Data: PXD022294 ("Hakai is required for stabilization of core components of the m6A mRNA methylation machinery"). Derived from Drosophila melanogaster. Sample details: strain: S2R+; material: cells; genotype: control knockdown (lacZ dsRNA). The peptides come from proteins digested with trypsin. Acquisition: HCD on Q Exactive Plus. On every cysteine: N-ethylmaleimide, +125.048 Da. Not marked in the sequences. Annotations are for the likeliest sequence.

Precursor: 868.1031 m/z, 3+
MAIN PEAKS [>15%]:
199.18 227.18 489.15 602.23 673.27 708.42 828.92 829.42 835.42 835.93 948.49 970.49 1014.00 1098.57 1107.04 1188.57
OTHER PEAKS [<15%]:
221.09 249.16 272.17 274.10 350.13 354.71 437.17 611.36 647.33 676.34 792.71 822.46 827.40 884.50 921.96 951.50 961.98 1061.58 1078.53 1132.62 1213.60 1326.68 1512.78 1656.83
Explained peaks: 272.17 y2 | 611.36 y5 | 708.42 y6 | 354.71 y6++ | 822.46 y7 | 951.50 y8 | 1098.57 y9 | 1213.60 y10 | 1326.68 y11 | 1512.78 y13 | 1656.83 y15 | 828.92 y15++ | 921.96 y16++ | 970.49 y17++ | 1014.00 y18++ | 1078.53 y19++ | 1107.04 y20++ | 1188.57 y21++ | 792.71 y21+++ | 227.18 b2 | 961.98 y17-NH3++ | 199.18 a2 | 221.09 internal-YG | 274.10 internal-GES | 350.13 internal-YGE | 437.17 internal-YGES | 829.42 y15++ isotope
ID: LLYGESPWGSSVIDFENPPNKPR
Assignment confidence: 0.99
Modified residues: none
Theoretical neutral mass: 2601.2864 Da
Matched intensity: 77%
Cleavages seen: 16 of 22
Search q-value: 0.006
Order not shown by the fragments: G9-S10, S11-V12, P19-K21, P22-R23